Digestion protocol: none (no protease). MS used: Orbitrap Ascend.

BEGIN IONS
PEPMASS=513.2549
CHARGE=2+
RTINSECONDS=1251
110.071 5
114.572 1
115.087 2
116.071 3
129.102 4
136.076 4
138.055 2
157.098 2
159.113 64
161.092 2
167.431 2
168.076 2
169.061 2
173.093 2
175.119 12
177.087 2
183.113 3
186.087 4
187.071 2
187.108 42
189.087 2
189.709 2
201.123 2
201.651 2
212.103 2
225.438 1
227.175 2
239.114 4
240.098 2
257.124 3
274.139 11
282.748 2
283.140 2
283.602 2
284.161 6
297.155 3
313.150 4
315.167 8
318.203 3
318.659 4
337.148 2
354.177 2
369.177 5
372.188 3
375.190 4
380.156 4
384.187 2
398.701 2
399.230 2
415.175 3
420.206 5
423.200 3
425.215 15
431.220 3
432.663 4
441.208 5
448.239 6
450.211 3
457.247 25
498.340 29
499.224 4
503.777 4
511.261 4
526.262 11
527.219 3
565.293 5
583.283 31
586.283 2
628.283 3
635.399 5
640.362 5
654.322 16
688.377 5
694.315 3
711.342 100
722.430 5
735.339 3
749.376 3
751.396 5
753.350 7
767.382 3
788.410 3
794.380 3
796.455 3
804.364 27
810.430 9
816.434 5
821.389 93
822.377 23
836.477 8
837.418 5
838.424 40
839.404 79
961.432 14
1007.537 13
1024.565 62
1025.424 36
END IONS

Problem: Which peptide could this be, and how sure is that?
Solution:
1) SVQGAGTSYR [very strong]

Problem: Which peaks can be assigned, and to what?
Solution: y7 = 711.342; y8-H2O = 821.389; y8 = 839.404; a2 = 159.113; b2 = 187.108; y5 = 583.283; y8-NH3 = 822.377; y6 = 654.322; y3 = 425.215; y1 = 175.119; y4 = 526.262; b3 = 315.167; y8^2 = 420.206; int(QG) = 186.087; imm. Y = 136.076; y6-H2O^2 = 318.659; y7-NH3 = 694.315; int(QGA) = 257.124; b4 = 372.188; b3-H2O = 297.155; y5-H2O^2 = 283.140; b4-H2O = 354.177
Probable co-eluting peptide: STNSHPILR, 2+, precursor 512.78. Ions: b2 = 189.087; y4 = 498.340; b5 = 527.219; y5 = 635.399; y6 = 722.430; y7 = 836.477